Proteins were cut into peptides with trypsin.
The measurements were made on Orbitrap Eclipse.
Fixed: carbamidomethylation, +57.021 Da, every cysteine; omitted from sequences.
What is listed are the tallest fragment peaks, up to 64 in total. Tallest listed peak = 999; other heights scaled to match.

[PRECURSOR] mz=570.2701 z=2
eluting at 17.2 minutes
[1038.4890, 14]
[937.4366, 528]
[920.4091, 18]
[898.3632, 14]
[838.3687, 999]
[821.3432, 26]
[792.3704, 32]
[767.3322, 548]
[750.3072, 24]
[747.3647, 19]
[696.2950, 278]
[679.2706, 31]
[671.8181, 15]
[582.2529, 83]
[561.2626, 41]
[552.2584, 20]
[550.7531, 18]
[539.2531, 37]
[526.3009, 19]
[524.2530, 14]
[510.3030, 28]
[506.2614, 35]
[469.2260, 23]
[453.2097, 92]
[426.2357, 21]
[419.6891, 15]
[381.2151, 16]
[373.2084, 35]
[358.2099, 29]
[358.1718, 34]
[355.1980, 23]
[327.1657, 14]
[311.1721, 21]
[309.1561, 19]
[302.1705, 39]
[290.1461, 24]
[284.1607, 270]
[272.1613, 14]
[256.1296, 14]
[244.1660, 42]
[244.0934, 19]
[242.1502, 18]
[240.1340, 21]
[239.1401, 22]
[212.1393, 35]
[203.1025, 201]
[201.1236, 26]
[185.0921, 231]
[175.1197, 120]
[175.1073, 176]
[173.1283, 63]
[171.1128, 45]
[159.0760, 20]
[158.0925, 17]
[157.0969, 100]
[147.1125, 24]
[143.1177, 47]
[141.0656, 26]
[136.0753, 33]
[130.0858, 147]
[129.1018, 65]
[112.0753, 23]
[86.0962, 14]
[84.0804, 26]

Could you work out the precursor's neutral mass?
Multiplying (m/z − 1.00728) by 2 gives a neutral mass of 1138.526 Da.

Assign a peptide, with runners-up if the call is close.
TTVAANEYDR - almost certain

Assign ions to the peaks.
136.08: imm. Y, 143.12: internal VA-CO, 158.09: y1-NH3, 171.11: internal VA, 173.13: internal TV-CO, 175.11: a2, 175.12: y1, 185.09: b2-H2O, 201.12: internal TV, 203.10: b2, 242.15: internal VAA, 244.09: internal NE, 272.16: internal TVA, 284.16: b3-H2O, 290.15: y2, 302.17: b3, 355.20: b4-H2O, 373.21: b4, 419.69: y7++, 426.24: b5-H2O, 453.21: y3, 469.23: y8++, 561.26: parent-H2O++, 582.25: y4, 679.27: y5-NH3, 696.30: y5, 750.31: y6-NH3, 767.33: y6, 821.34: y7-NH3, 838.37: y7, 920.41: y8-NH3, 937.44: y8, 1038.49: y9

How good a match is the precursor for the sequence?
The calculated value is m/z 570.2700, and the resulting error is +0.2 ppm.

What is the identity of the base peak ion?
Ion y7 is the peak at m/z 838.3687: the last 7 residues (AANEYDR), charge 1+.